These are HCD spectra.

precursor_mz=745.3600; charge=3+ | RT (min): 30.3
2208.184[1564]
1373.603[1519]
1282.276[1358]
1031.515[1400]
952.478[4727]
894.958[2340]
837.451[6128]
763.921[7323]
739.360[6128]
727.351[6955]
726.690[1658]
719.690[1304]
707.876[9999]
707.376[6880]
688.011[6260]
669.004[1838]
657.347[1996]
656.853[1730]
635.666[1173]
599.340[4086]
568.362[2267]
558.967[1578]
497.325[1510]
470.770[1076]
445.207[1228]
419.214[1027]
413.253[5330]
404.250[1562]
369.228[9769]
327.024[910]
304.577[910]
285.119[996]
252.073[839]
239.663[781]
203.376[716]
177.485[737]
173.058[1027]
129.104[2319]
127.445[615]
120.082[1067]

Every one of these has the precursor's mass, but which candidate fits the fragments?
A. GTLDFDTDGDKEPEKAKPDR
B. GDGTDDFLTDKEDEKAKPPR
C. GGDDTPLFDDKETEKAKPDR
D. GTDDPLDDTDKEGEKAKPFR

Option B. b and y ions matched: 3 for A, 14 for B, 1 for C and 0 for D.

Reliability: 99%
Peak annotations: 369.23 y3, 497.33 y4, 568.36 y5, 413.25 y7 2+, 470.77 y8 2+, 599.34 y10 2+, 656.85 y11 2+, 707.38 y12 2+, 763.92 y13 2+, 837.45 y14 2+, 894.96 y15 2+, 952.48 y16 2+, 669.00 y17 3+, 1031.52 y18 2+, 688.01 y18 3+, 173.06 b2, 404.25 y7-H2O 2+, 739.36 parent-H2O 3+, 120.08 F immonium, 707.88 y12 2+ iso1